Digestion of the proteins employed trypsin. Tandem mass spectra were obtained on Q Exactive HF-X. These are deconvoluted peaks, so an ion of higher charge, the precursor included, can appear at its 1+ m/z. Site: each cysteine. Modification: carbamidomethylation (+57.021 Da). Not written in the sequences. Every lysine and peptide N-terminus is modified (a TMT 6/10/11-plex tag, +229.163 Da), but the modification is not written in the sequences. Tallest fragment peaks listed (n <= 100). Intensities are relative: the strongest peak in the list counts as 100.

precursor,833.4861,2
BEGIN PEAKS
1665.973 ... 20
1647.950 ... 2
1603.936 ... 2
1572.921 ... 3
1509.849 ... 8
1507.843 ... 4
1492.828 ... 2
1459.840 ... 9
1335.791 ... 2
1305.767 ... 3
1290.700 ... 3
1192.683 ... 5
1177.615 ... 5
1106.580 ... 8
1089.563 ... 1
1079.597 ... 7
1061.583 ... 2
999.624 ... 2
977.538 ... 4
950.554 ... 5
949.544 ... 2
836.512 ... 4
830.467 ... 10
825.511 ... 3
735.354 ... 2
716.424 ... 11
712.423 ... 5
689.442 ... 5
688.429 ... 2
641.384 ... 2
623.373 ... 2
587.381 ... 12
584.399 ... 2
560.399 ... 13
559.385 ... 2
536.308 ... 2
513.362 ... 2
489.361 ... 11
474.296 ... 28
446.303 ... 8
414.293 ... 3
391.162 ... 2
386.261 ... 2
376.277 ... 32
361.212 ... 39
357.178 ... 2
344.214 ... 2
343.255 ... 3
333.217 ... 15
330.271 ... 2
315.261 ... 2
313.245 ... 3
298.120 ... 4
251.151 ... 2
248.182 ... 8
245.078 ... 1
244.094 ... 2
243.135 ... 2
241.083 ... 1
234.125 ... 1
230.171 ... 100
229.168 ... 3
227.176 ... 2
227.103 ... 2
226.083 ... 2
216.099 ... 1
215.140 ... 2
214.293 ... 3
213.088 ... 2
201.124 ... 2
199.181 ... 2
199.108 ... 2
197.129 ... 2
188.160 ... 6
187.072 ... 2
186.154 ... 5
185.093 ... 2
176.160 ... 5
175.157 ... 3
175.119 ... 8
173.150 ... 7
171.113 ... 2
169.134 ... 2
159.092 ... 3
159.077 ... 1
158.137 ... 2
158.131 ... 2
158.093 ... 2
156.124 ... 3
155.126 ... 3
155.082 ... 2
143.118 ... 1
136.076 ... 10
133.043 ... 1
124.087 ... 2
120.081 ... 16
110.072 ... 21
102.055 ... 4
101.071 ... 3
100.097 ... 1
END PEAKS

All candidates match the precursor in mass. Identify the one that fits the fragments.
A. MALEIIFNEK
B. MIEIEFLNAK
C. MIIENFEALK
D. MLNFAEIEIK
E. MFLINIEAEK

Answer: C
Matched b and y fragment ions: 4 for A, 8 for B, 18 for C, 8 for D and 4 for E.

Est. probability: 99%
Marked peaks:
m/z 230.171: whole tag
m/z 361.212: b1+
m/z 376.277: y1+
m/z 474.296: b2+
m/z 1665.973: precursor+
m/z 120.081: imm. F
m/z 333.217: a1+
m/z 560.399: y3+
m/z 587.381: b3+
m/z 489.361: y2+
m/z 716.424: b4+
m/z 830.467: b5+
m/z 1106.580: b7+
m/z 446.303: a2+
m/z 1079.597: y7+
m/z 1177.615: b8+
m/z 950.554: y6+
m/z 689.442: y4+
m/z 1192.683: y8+
m/z 977.538: b6+
m/z 102.055: imm. E
m/z 836.512: y5+
m/z 1305.767: y9+
m/z 1290.700: b9+
m/z 688.429: a4+
m/z 949.544: a6+
m/z 559.385: a3+
m/z 227.176: internal II
m/z 244.094: internal EN
m/z 199.181: internal II-CO
m/z 243.135: internal IE
m/z 215.140: internal IE-CO
m/z 1061.583: y7-H2O+
m/z 226.083: internal EN-H2O
m/z 391.162: internal ENF
m/z 357.178: internal IEN
m/z 216.099: internal EN-CO